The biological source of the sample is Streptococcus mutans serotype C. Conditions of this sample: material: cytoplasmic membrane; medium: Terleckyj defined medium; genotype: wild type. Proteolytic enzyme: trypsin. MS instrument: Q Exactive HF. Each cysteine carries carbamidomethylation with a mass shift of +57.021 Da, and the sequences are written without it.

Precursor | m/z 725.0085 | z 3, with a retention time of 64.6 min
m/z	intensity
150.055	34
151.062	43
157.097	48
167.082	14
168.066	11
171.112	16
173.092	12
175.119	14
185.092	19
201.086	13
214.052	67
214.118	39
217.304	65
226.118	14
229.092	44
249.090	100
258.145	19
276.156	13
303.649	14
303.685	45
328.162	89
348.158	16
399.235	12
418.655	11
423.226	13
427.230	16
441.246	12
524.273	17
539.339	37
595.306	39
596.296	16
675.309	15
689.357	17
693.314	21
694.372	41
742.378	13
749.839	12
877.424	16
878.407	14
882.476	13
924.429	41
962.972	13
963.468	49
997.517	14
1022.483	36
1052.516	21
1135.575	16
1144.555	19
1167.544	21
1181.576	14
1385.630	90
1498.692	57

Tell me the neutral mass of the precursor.
Take the m/z, subtract 1.00728, multiply what remains by 3, and you get 2172.004 Da.

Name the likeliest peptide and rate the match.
{"TM(ox)VNNVISMDKDDVATFEK": "99%"}

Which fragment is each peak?
b2-CH4SO 185.092
b2 249.090
y2-H2O 258.145
y2 276.156
internal VNN 328.162
b3 348.158
y3 423.226
internal VNNV 427.230
internal NNVI 441.246
y4 524.273
y5 595.306
b6 675.309
y12++ 693.314
y6 694.372
y8 924.429
y17++ 962.972
y9 1052.516
y10 1167.544
y12 1385.630
y13 1498.692

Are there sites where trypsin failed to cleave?
After K11; 1 in total.

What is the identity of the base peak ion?
The peak at m/z 249.090 belongs to b2, i.e. the first 2 residues (TM), charge 1+.

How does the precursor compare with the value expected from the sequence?
m/z calculated: 725.0099. Resulting error: -1.9 ppm.